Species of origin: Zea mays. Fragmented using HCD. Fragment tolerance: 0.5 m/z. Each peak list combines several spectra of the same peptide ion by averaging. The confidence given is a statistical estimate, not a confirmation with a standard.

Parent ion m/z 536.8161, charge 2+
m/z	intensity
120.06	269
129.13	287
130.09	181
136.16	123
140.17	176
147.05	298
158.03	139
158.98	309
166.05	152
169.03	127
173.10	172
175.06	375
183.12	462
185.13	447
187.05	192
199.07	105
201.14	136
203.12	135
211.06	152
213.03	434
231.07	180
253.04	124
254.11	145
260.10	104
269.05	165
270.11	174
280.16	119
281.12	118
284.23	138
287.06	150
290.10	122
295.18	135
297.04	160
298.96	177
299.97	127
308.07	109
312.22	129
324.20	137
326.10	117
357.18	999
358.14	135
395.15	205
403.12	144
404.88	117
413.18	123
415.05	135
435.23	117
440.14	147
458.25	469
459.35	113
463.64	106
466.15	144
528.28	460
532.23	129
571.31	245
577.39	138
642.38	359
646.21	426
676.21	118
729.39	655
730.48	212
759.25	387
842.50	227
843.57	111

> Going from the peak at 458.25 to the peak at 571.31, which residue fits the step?
Peak-to-peak difference 113.06; matches leucine or isoleucine (L/I), residue mass 113.08.

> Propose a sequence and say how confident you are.
ETLSALTPIK - 99%

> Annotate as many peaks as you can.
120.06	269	none
129.13	287	none
130.09	181	none
136.16	123	none
140.17	176	none
147.05	298	y1
158.03	139	none
158.98	309	none
166.05	152	none
169.03	127	none
173.10	172	none
175.06	375	none
183.12	462	none
185.13	447	none
187.05	192	none
199.07	105	none
201.14	136	none
203.12	135	a2
211.06	152	none
213.03	434	b2-H2O
231.07	180	b2
253.04	124	none
254.11	145	none
260.10	104	y2
269.05	165	none
270.11	174	none
280.16	119	none
281.12	118	none
284.23	138	none
287.06	150	none
290.10	122	none
295.18	135	none
297.04	160	none
298.96	177	none
299.97	127	none
308.07	109	none
312.22	129	none
324.20	137	none
326.10	117	b3-H2O
357.18	999	y3
358.14	135	y3+i
395.15	205	none
403.12	144	a4
404.88	117	none
413.18	123	b4-H2O
415.05	135	none
435.23	117	none
440.14	147	none
458.25	469	y4
459.35	113	y4+i
463.64	106	none
466.15	144	none
528.28	460	none
532.23	129	none
571.31	245	y5
577.39	138	none
642.38	359	y6
646.21	426	none
676.21	118	none
729.39	655	y7
730.48	212	y7+i
759.25	387	none
842.50	227	y8
843.57	111	y8+i

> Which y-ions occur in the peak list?
y1, y2, y3, y4, y5, y6, y7 and y8.